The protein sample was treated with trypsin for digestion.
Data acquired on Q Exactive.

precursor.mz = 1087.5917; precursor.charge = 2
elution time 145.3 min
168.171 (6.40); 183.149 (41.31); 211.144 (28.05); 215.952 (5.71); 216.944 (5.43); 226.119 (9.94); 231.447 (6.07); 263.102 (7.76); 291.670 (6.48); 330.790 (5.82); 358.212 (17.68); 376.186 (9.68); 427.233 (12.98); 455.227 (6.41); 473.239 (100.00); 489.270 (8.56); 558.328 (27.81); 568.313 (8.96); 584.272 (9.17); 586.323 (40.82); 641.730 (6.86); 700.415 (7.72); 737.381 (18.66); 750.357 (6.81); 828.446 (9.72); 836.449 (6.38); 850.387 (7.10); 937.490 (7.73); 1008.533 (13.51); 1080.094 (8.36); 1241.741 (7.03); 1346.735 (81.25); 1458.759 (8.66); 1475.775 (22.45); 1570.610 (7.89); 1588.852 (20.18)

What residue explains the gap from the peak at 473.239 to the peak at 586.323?
The residue mass of leucine or isoleucine (L/I) is 113.084, which matches the gap of 113.084.

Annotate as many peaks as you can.
737.381 (y6), 836.449 (y7), 937.490 (y8), 1008.533 (y9), 1346.735 (y12), 1475.775 (y13), 1588.852 (y14), 211.144 (b2), 358.212 (b3), 473.239 (b4), 586.323 (b5), 828.446 (b7), 455.227 (b4-H2O), 568.313 (b5-H2O), 183.149 (a2), 558.328 (a5), 226.119 (internal-PQ), 263.102 (internal-FD), 376.186 (internal-LFD), 489.270 (internal-LFDI)

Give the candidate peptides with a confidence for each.
PLFDIIEPQLATVNEYALK
Estimated confidence: near certain, 99%

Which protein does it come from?
Perilipin (plin3, A0A671XBN6), residues 80 to 98.

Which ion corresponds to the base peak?
mz=473.239; ion=b4; description=the first 4 residues (PLFD), charge 1+

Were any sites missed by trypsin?
The peptide contains none.

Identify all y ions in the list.
y6, y7, y8, y9, y12, y13 and y14.